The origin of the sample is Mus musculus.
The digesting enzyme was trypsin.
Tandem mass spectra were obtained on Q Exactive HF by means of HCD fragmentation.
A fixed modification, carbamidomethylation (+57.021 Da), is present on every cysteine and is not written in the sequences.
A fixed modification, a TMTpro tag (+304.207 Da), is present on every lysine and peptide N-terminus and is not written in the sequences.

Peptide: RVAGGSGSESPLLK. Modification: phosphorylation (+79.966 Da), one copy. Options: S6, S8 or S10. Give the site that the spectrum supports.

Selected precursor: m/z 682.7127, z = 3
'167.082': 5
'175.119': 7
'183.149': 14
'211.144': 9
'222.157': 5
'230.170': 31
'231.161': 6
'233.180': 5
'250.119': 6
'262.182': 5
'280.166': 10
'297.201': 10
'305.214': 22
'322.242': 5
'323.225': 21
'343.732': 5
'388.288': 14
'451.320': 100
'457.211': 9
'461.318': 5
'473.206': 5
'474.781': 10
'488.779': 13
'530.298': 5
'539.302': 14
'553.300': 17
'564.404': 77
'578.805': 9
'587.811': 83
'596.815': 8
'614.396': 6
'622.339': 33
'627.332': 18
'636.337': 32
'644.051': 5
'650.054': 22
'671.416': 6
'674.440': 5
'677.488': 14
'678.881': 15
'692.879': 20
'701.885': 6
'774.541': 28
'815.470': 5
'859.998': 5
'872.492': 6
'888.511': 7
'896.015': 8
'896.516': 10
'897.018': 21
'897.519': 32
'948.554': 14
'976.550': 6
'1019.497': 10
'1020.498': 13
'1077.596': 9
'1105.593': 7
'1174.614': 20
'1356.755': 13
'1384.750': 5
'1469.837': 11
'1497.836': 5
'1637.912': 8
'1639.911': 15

The modification must be on S10, not on S8, to fit b8++ at 488.779, b9++ at 553.300 and b9+ at 1105.593. Placement on S10 fits b8++ at 488.779, b9++ at 553.300 and b9+ at 1105.593; placement on S6 does not. S10 is the site: RVAGGSGSES[Phospho]PLLK.

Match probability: 0.99
Annotated peaks: internal PL-CO (183.149); internal PL (211.144); b1++ (231.161); whole tag (305.214); y1+ (451.320); b1+ (461.318); b8++ (488.779); b9++ (553.300); y2+ (564.404); b10-H3PO4++ (587.811); b3-NH3+ (614.396); b11-H3PO4++ (636.337); precursor-H3PO4+++ (650.054); b4-NH3+ (671.416); y3+ (677.488); b12-H3PO4++ (692.879); y4+ (774.541); b6-NH3+ (815.470); b7-NH3+ (872.492); a8+ (948.554); b8+ (976.550); a9+ (1077.596); b9+ (1105.593); b10-H3PO4+ (1174.614); b12-H3PO4+ (1384.750); b13-H3PO4+ (1497.836)